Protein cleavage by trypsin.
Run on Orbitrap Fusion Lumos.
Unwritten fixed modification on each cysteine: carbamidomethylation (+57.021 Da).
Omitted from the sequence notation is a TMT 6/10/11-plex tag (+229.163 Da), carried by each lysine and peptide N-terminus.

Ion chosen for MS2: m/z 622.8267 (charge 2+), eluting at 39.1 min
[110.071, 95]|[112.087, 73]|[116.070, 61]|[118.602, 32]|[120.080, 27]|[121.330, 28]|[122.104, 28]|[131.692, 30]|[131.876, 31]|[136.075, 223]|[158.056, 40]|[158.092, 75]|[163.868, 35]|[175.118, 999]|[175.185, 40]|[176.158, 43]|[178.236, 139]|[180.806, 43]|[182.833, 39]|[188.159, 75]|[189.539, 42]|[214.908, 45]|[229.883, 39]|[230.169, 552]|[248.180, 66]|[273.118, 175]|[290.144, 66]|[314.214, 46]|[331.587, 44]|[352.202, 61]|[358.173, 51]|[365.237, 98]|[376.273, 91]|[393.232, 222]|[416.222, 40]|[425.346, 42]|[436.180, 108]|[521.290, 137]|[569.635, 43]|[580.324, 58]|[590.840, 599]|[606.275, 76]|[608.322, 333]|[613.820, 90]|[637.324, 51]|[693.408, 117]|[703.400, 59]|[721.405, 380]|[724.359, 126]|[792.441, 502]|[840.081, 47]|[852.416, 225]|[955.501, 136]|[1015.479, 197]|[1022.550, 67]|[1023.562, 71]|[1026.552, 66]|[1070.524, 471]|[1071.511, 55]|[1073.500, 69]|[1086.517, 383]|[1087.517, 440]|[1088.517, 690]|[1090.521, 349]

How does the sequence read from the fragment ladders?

Converting the precursor at m/z 622.8267 (2+) to neutral mass gives 1243.639 Da.

y series, C-terminal end first, starting from the mass of water plus a proton (19.018):
y1 175.118: +156.100 = R
y2 290.144: +115.026 = D
y ion 637.324: +347.180 = a gap that this step does not resolve
y ion 724.359: +87.035 = S
y ion 852.416: +128.057 = Q
From the last y ion up to MH+: 392.23 = Y with the terminal +229.16

b ions: N-terminus first, starting mass one proton (1.007):
b1 393.232: +392.225 = Y with the terminal +229.16
b2 521.290: +128.058 = Q
b3 608.322: +87.032 = S
b4 721.405: +113.083 = L/I
b5 792.441: +71.036 = A
b6 955.501: +163.060 = Y
b7 1070.524: +115.023 = D
Last b ion to MH+ minus water: 156.11 = R

Matched to YQSLAYDR, 1243.640 Da calc. These steps cannot tell L from I.

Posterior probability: 0.99
Matched peaks:
175.118: y1
230.169: intact tag
792.441: b5
1070.524: b7
721.405: b4
608.322: b3
852.416: y7
136.075: Imm-Y
393.232: b1
273.118: y2-NH3
521.290: b2
955.501: b6
724.359: y6
693.408: a4
436.180: y3-NH3
365.237: a1
613.820: p-H2O++
158.092: y1-NH3
112.087: Imm-R-NH3
290.144: y2
703.400: b4-H2O
580.324: a3
637.324: y5